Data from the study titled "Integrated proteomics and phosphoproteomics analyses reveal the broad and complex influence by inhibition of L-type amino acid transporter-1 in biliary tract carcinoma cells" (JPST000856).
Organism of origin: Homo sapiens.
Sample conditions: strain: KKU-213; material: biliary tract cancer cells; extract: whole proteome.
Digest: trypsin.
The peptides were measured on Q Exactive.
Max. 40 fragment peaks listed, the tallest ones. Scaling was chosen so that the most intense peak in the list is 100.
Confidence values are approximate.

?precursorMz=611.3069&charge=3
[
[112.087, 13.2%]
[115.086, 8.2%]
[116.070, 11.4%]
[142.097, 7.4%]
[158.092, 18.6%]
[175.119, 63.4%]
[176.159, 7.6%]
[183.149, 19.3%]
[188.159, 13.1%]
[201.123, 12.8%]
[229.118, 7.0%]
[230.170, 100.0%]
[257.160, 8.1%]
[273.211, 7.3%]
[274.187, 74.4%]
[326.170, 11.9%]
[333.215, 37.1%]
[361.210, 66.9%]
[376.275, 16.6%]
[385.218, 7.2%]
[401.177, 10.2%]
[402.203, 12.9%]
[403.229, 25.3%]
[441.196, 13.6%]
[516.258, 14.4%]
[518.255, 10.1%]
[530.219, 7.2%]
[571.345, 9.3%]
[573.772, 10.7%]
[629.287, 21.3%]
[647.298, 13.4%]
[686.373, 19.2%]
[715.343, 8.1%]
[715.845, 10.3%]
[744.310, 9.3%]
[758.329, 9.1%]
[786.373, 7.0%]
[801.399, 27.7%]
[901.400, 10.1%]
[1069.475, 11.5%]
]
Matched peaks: 175.119: y1 +R, 274.187: y2 +V, 403.229: y3 +E, 518.255: y4 +D, 647.298: y5 +E, 402.203: y6 2+ +R, 516.258: y8 2+ +LD, 573.772: y9 2+ +D, 361.210: b1 +[+229.1629]-M, 571.345: b3 +PL, 686.373: b4 +D, 801.399: b5 +D, 715.343: b10 2+, 158.092: y1-NH3, 257.160: y2-NH3, 385.218: y3-H2O, 629.287: y5-H2O, 786.373: y6-NH3, 901.400: y7-NH3, 333.215: a1, 201.123: internal LD-CO, 229.118: internal LD, 326.170: internal PLD, 401.177: internal DRE, 441.196: internal PLDD, 530.219: internal REDE, 112.087: imm. R-NH3, 230.170: whole tag, 715.845: b10 2+ M+1
Rank 1: [+229.1629]-MPLDDLDREDEVR [99%]
Monoisotopic mass: 1830.8985 Da
Share of listed intensity explained: 84%
Protein's organism: Homo sapiens
Residues the ladder does not order: P2-L3, L6-D7